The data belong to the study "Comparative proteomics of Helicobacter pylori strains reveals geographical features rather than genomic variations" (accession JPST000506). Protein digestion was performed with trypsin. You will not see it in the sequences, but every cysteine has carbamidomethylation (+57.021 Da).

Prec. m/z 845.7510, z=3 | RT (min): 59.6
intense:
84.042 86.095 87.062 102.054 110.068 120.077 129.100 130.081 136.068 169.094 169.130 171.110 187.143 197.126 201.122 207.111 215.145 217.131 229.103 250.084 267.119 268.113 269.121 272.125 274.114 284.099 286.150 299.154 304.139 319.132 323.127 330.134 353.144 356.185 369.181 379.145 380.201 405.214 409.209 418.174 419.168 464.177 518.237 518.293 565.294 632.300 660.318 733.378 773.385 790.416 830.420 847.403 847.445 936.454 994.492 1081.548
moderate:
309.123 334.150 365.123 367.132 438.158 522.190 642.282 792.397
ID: GIPVGDSGFIYNSFSFGGNTLTER
Est. probability: 90%
Molecular formula: C114H167N29O37; Theoretical neutral mass: 2534.2078 Da; Explained intensity: 29%; Bonds covered: 9 of 23; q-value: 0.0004; Residues whose order the peaks leave open: G1-I2, P3-F9, I10-F14, N19-T20, T22-R24
Assignments:
imm(L/I)	86.10
imm(E)	102.05
b2	171.11
int. VGD	272.13
y2-H2O	286.15
int. PVGD	369.18
y3	405.21
y4	518.29
y6	733.38
y7-NH3	773.39
y7	790.42
b9	830.42
y8	847.45
y9	994.49
y10	1081.55